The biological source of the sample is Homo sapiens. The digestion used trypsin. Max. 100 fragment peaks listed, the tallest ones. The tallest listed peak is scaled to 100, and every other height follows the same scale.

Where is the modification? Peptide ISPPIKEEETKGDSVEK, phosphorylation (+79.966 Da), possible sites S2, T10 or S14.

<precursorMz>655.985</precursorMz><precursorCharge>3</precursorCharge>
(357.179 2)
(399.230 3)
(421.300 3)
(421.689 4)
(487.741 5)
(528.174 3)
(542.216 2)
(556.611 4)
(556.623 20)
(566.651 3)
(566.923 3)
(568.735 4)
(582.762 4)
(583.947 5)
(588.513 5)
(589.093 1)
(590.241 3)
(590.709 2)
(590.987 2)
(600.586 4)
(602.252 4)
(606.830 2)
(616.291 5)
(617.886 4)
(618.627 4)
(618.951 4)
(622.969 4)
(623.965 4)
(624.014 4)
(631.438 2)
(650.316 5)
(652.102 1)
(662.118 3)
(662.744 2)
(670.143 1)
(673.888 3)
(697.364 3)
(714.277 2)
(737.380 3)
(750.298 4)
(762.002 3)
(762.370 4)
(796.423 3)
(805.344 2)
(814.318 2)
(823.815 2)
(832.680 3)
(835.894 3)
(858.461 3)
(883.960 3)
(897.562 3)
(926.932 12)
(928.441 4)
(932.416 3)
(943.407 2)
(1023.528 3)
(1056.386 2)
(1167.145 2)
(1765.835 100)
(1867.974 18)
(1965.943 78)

When tested against y7^2 at 421.689, y4 at 542.216 and y6 at 714.277, the placement at S14 holds and the placement at T10 does not. A fit to y7^2 at 421.689, b9 at 1023.528 and y15 at 1765.835 is obtained with S14 and not with S2. The modified site is S14, giving ISPPIKEEETKGDS[+79.9663]VEK.

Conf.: very strong
Assigned peaks: y7^2 (421.689), y9-H3PO4^2 (487.741), y4 (542.216), y6-H3PO4 (616.291), precursor-NH3^3 (650.316), y6 (714.277), y13-H3PO4^2 (737.380), y16^2 (926.932), y8 (943.407), b9 (1023.528), y15 (1765.835), precursor (1965.943)